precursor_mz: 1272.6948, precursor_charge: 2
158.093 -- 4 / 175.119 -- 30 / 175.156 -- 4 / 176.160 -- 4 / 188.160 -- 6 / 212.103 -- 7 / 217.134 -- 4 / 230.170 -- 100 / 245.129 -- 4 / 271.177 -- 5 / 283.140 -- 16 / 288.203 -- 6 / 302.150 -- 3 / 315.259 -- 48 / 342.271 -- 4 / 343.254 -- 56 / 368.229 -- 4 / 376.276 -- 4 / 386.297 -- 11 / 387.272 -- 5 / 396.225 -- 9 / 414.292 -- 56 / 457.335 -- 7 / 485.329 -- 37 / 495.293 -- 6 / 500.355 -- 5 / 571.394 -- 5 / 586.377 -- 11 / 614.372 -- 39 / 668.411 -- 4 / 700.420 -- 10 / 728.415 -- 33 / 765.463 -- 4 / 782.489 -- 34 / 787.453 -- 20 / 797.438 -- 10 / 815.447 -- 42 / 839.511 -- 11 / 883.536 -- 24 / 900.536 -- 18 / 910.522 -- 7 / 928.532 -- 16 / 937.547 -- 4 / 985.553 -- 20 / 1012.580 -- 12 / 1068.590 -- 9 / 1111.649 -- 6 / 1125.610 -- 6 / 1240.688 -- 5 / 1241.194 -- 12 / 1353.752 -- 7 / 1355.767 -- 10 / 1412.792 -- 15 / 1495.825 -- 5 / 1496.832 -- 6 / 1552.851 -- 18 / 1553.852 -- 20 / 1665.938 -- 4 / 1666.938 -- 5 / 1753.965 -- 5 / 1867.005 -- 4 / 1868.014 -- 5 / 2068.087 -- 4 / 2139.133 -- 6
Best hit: [TMT6plex]-IAAENSIGM[Oxidation]GPFVETPNALVIR
Conf.: confident, 99%
Molecular formula: C110[13C]4H187N28[15N]O34S
Calculated monoisotopic mass: 2543.3620 Da
Precursor mass error: +5.1 ppm
Matched intensity: 93%
Bonds covered: 19 of 21
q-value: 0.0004
Taxon: Mus musculus
Measured neutral mass: 2543.375 Da
Order not shown by the fragments: P11-F12, P16-N17
Assignments:
158.093 -- 4 [y1-NH3] / 175.119 -- 30 [y1] / 175.156 -- 4 [?] / 176.160 -- 4 [?] / 188.160 -- 6 [?] / 212.103 -- 7 [int PN] / 217.134 -- 4 [int PF-CO] / 230.170 -- 100 [whole tag] / 245.129 -- 4 [int PF] / 271.177 -- 5 [y2-NH3] / 283.140 -- 16 [int PNA] / 288.203 -- 6 [y2] / 302.150 -- 3 [int GPF] / 315.259 -- 48 [a1] / 342.271 -- 4 [?] / 343.254 -- 56 [b1] / 368.229 -- 4 [?] / 376.276 -- 4 [?] / 386.297 -- 11 [a2] / 387.272 -- 5 [y3] / 396.225 -- 9 [int PNAL] / 414.292 -- 56 [b2] / 457.335 -- 7 [a3] / 485.329 -- 37 [b3] / 495.293 -- 6 [int PNALV] / 500.355 -- 5 [y4] / 571.394 -- 5 [y5] / 586.377 -- 11 [a4] / 614.372 -- 39 [b4] / 668.411 -- 4 [y6-NH3] / 700.420 -- 10 [a5] / 728.415 -- 33 [b5] / 765.463 -- 4 [y7-NH3] / 782.489 -- 34 [y7] / 787.453 -- 20 [a6] / 797.438 -- 10 [b6-H2O] / 815.447 -- 42 [b6] / 839.511 -- 11 [?] / 883.536 -- 24 [y8] / 900.536 -- 18 [a7] / 910.522 -- 7 [b7-H2O] / 928.532 -- 16 [b7] / 937.547 -- 4 [?] / 985.553 -- 20 [b8] / 1012.580 -- 12 [y9] / 1068.590 -- 9 [b9-CH4SO] / 1111.649 -- 6 [y10] / 1125.610 -- 6 [b10-CH4SO] / 1240.688 -- 5 [parent-CH4SO++] / 1241.194 -- 12 [parent-CH4SO++ isotope] / 1353.752 -- 7 [?] / 1355.767 -- 10 [y12] / 1412.792 -- 15 [y13] / 1495.825 -- 5 [y14-CH4SO] / 1496.832 -- 6 [y14-CH4SO isotope] / 1552.851 -- 18 [y15-CH4SO] / 1553.852 -- 20 [y15-CH4SO isotope] / 1665.938 -- 4 [y16-CH4SO] / 1666.938 -- 5 [y16-CH4SO isotope] / 1753.965 -- 5 [?] / 1867.005 -- 4 [y18-CH4SO] / 1868.014 -- 5 [y18-CH4SO isotope] / 2068.087 -- 4 [?] / 2139.133 -- 6 [?]

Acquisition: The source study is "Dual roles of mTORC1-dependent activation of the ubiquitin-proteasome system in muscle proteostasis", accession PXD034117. Origin (species): Mus musculus. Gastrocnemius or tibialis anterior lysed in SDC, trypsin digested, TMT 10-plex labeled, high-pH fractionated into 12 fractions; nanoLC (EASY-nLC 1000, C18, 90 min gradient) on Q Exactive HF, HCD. Experimental condition: material: skeletal muscle. Proteins were digested with trypsin. Acquired on Q Exactive HF.